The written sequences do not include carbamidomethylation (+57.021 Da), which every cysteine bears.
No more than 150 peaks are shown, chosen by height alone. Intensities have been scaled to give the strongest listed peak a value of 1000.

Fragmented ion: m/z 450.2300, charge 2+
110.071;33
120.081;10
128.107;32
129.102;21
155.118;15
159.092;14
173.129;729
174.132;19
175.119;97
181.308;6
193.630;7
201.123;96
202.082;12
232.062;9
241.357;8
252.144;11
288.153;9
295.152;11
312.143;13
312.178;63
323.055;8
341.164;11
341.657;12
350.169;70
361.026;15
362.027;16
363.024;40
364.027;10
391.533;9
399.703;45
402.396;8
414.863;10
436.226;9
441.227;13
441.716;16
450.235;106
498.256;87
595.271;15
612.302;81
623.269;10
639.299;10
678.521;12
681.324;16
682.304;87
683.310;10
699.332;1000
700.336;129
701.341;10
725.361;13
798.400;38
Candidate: TVSNWHR, 99%
Mods: none
Matched intensity: 87%
Bond coverage: 6 of 6
Protein's organism: Homo sapiens
Measured neutral mass: 898.445 Da
Order taken from the database: none
Interpreted peaks: 699.332 (y5), 173.129 (a2), 700.336 (y5 iso1), 175.119 (y1), 201.123 (b2), 682.304 (y5-NH3), 498.256 (y3), 612.302 (y4), 350.169 (y5^2), 312.178 (y2), 399.703 (y6^2), 798.400 (y6), 110.071 (immonium H), 174.132 (a2 iso1), 681.324 (y5-H2O), 441.716 (precursor-NH3^2), 595.271 (y4-NH3), 159.092 (immonium W), 441.227 (precursor-H2O^2), 341.657 (y5-NH3^2), 202.082 (internal SN), 295.152 (y2-NH3), 341.164 (y5-H2O^2), 683.310 (y5-NH3 iso1), 701.341 (y5 iso2), 288.153 (b3)

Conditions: The sample is from Homo sapiens. How were the ions fragmented? By HCD.